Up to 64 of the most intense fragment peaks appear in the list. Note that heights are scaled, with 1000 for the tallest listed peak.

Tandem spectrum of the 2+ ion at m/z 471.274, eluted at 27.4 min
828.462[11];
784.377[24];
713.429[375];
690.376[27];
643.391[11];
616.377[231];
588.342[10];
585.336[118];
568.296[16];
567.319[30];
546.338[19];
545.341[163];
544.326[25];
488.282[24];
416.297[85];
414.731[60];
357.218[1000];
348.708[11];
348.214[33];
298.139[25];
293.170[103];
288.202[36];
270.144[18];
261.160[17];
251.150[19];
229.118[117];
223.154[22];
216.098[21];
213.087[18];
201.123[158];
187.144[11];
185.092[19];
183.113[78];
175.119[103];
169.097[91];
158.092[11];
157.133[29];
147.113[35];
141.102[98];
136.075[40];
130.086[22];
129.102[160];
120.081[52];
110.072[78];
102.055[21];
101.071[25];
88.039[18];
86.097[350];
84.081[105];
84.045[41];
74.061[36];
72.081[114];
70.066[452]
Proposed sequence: LDPAELRK, 0.99
Intensity explained: 77%
Cleavages seen: 6 of 7
Protein match: Membrane spanning protein (RAM_02195, A0A9R0NQV5)
Residues: 74-81
Taxon: Amycolatopsis mediterranei
Peaks accounted for:
imm. P: 70.066
imm. E-18: 84.045
imm. K-17: 84.081
imm. L/I: 86.097
imm. D: 88.039
imm. E: 102.055
y_1-18: 129.102
y_1-17: 130.086
internal-PA-28: 141.102
y_1: 147.113
internal-PA: 169.097
internal-DP-28: 185.092
a_2: 201.123
internal-DP: 213.087
b_2: 229.118
internal-PAE: 298.139
y_6-18^2: 348.214
y_6-17^2: 348.708
y_6^2: 357.218
y_7^2: 414.731
y_3: 416.297
y_4: 545.341
y_5: 616.377
y_6: 713.429
y_7: 828.462

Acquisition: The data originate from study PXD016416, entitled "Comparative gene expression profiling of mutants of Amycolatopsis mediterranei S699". The sample material stems from Amycolatopsis mediterranei S699. Sample conditions: material: cells. Digestion of the proteins employed trypsin. Tandem mass spectra were obtained on Q Exactive.